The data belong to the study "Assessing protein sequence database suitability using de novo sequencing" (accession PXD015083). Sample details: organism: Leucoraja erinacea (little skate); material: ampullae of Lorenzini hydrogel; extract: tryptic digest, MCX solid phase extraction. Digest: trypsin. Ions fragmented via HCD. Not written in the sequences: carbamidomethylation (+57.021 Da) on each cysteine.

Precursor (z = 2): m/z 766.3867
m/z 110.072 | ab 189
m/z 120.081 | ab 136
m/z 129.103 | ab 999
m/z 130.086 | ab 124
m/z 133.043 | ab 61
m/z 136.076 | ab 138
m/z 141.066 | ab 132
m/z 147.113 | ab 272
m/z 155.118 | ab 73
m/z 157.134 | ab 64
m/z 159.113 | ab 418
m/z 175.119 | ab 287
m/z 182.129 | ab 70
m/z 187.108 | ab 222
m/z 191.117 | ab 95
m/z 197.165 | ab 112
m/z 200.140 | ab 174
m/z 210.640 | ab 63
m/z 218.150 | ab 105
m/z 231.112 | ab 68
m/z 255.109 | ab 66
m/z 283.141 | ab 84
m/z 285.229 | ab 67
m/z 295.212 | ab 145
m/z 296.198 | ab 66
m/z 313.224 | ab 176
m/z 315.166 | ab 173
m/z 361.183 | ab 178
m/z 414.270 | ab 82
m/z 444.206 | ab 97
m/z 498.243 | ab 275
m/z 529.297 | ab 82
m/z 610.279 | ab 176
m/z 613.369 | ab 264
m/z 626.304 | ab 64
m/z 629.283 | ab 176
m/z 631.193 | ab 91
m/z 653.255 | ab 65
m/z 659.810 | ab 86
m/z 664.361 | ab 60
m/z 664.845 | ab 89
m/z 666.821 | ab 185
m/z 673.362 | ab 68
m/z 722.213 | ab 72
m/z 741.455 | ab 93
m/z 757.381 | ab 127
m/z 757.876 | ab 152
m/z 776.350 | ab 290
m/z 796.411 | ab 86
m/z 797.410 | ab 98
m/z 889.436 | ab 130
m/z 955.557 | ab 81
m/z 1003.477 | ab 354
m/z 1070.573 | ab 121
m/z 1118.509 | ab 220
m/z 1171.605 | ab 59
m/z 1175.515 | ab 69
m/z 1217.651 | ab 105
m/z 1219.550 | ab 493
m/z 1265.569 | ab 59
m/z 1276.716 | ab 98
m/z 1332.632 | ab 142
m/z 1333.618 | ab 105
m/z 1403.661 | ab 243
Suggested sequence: KAITDNLFMHGER - confident
Theoretical neutral mass: 1530.7613 Da
Precursor mass error: -1.6 ppm
Matched intensity: 49%
From protein: Transcobalamin 1 (TCN1, A0A0B4UD87)
Location: 168-180
Peaks accounted for:
m/z 110.072 | ab 189 | annotation imm. H
m/z 120.081 | ab 136 | annotation imm. F
m/z 129.103 | ab 999 | annotation unknown
m/z 130.086 | ab 124 | annotation unknown
m/z 133.043 | ab 61 | annotation unknown
m/z 136.076 | ab 138 | annotation unknown
m/z 141.066 | ab 132 | annotation unknown
m/z 147.113 | ab 272 | annotation unknown
m/z 155.118 | ab 73 | annotation unknown
m/z 157.134 | ab 64 | annotation unknown
m/z 159.113 | ab 418 | annotation unknown
m/z 175.119 | ab 287 | annotation y1
m/z 182.129 | ab 70 | annotation b2-H2O
m/z 187.108 | ab 222 | annotation unknown
m/z 191.117 | ab 95 | annotation unknown
m/z 197.165 | ab 112 | annotation unknown
m/z 200.140 | ab 174 | annotation b2
m/z 210.640 | ab 63 | annotation unknown
m/z 218.150 | ab 105 | annotation unknown
m/z 231.112 | ab 68 | annotation unknown
m/z 255.109 | ab 66 | annotation unknown
m/z 283.141 | ab 84 | annotation unknown
m/z 285.229 | ab 67 | annotation a3
m/z 295.212 | ab 145 | annotation b3-H2O
m/z 296.198 | ab 66 | annotation b3-NH3
m/z 313.224 | ab 176 | annotation b3
m/z 315.166 | ab 173 | annotation unknown
m/z 361.183 | ab 178 | annotation y3
m/z 414.270 | ab 82 | annotation b4
m/z 444.206 | ab 97 | annotation internal ITDN
m/z 498.243 | ab 275 | annotation y4
m/z 529.297 | ab 82 | annotation b5
m/z 610.279 | ab 176 | annotation y10++
m/z 613.369 | ab 264 | annotation unknown
m/z 626.304 | ab 64 | annotation unknown
m/z 629.283 | ab 176 | annotation y5
m/z 631.193 | ab 91 | annotation unknown
m/z 653.255 | ab 65 | annotation unknown
m/z 659.810 | ab 86 | annotation unknown
m/z 664.361 | ab 60 | annotation unknown
m/z 664.845 | ab 89 | annotation unknown
m/z 666.821 | ab 185 | annotation y11++
m/z 673.362 | ab 68 | annotation unknown
m/z 722.213 | ab 72 | annotation unknown
m/z 741.455 | ab 93 | annotation unknown
m/z 757.381 | ab 127 | annotation p-H2O++
m/z 757.876 | ab 152 | annotation p-NH3++
m/z 776.350 | ab 290 | annotation y6
m/z 796.411 | ab 86 | annotation unknown
m/z 797.410 | ab 98 | annotation unknown
m/z 889.436 | ab 130 | annotation y7
m/z 955.557 | ab 81 | annotation unknown
m/z 1003.477 | ab 354 | annotation y8
m/z 1070.573 | ab 121 | annotation unknown
m/z 1118.509 | ab 220 | annotation y9
m/z 1171.605 | ab 59 | annotation b10
m/z 1175.515 | ab 69 | annotation unknown
m/z 1217.651 | ab 105 | annotation unknown
m/z 1219.550 | ab 493 | annotation y10
m/z 1265.569 | ab 59 | annotation unknown
m/z 1276.716 | ab 98 | annotation unknown
m/z 1332.632 | ab 142 | annotation y11
m/z 1333.618 | ab 105 | annotation unknown
m/z 1403.661 | ab 243 | annotation y12